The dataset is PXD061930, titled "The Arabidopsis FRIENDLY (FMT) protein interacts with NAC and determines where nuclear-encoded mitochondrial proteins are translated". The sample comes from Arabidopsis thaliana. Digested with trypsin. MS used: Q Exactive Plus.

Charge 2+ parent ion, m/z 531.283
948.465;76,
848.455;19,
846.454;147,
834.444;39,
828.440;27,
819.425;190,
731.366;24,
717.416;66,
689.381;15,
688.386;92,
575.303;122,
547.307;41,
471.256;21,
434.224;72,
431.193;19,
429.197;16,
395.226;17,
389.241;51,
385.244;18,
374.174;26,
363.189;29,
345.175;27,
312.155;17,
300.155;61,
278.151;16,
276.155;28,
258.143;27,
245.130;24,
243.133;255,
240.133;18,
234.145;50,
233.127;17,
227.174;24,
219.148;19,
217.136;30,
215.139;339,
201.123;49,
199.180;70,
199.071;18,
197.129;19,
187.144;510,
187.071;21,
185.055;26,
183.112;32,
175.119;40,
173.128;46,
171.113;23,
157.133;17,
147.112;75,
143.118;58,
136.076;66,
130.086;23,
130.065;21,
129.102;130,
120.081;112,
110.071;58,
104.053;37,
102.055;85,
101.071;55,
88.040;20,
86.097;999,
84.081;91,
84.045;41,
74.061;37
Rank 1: IEMIGELEK
Match confidence: 99%
Lower-ranked matches: nothing close
PTMs: none; Chemical formula: C46H80N10O16S; Intensity explained: 60%; Bonds covered: 7 of 8; Order not fixed by the main ion series: G5-E6
Peak identities: imm E-H2O = 84.045, imm K-NH3 = 84.081, imm L/I = 86.097, imm E = 102.055, imm M = 104.053, y1-H2O = 129.102, y1-NH3 = 130.086, int IG-CO = 143.118, y1 = 147.112, int IG = 171.113, int GE = 187.071, a2 = 215.139, int MI-CO = 217.136, b2 = 243.133, int MI = 245.130, y2-H2O = 258.143, y2 = 276.155, int IGE = 300.155, b3 = 374.174, y3 = 389.241, int GELE = 429.197, int EMIG = 431.193, y5 = 575.303, y6 = 688.386, y7 = 819.425, y8 = 948.465
Further peaks fit a co-eluting peptide: TLEGLIAESK, charge 2, m/z 530.80; its peaks: y2 = 234.145, y3 = 363.189, y4 = 434.224, y5 = 547.307, y7 = 717.416, y8 = 846.454